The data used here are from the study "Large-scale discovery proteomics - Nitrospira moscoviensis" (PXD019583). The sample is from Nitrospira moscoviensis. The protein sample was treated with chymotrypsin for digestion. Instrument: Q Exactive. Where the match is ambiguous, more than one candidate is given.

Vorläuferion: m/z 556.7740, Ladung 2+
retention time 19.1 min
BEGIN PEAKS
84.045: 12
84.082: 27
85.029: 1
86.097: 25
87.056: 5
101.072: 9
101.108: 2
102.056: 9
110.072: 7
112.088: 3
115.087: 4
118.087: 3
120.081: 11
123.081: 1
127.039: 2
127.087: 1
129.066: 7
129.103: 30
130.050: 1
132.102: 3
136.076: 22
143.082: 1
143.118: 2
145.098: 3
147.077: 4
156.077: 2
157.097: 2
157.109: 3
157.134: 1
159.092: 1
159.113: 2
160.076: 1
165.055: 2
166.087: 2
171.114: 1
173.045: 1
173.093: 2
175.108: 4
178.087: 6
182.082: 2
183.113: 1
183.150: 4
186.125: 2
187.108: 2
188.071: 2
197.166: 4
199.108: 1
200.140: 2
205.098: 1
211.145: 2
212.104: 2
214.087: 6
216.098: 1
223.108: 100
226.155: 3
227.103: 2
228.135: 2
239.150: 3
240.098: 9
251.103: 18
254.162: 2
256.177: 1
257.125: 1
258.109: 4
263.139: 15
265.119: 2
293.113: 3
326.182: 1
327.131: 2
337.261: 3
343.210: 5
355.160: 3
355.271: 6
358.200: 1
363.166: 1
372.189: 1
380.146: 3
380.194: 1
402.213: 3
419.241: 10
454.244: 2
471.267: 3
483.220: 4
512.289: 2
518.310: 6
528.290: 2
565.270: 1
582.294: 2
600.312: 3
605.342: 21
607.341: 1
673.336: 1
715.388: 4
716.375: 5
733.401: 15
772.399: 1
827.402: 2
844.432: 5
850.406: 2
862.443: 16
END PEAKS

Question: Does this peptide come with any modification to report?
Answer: None to report.

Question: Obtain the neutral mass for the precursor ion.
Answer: 1111.533 Da, from (m/z − 1.00728) × 2.

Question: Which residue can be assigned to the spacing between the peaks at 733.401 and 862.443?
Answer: The gap is 129.042, which matches glutamate (E), residue mass 129.043.

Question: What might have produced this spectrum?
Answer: SYEQSVRPF (confident, 99%)

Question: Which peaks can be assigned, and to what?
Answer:
166.087	y_1 +F
263.139	y_2 +P
419.241	y_3 +R
518.310	y_4 +V
605.342	y_5 +S
733.401	y_6 +Q
862.443	y_7 +E
251.103	b_2 +SY
380.146	b_3 +E
850.406	b_7
402.213	y_3-NH3
715.388	y_6-H2O
716.375	y_6-NH3
358.200	y_6-H2O 2+
844.432	y_7-H2O
223.108	a_2
159.113	int SV-CO
187.108	int SV
216.098	int QS
240.098	int EQ-H2O
254.162	int RP
256.177	int VR
258.109	int EQ
265.119	int YE-CO
293.113	int YE
343.210	int SVR
471.267	int QSVR
84.045	E-H2O immonium
101.072	Q immonium
102.056	E immonium
112.088	R-NH3 immonium
120.081	F immonium
136.076	Y immonium

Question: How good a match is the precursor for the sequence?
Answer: Against the calculated m/z of 556.7722, the error is +3.3 ppm.

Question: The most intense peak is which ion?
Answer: For m/z 223.108, the assignment is a_2: the first 2 residues (SY), charge 1+, minus CO.

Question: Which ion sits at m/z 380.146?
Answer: The ion observed at m/z 380.146 is b_3. It represents the first 3 residues (SYE), charge 1+.

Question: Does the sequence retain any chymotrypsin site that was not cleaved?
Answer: 1 skipped, after Y2.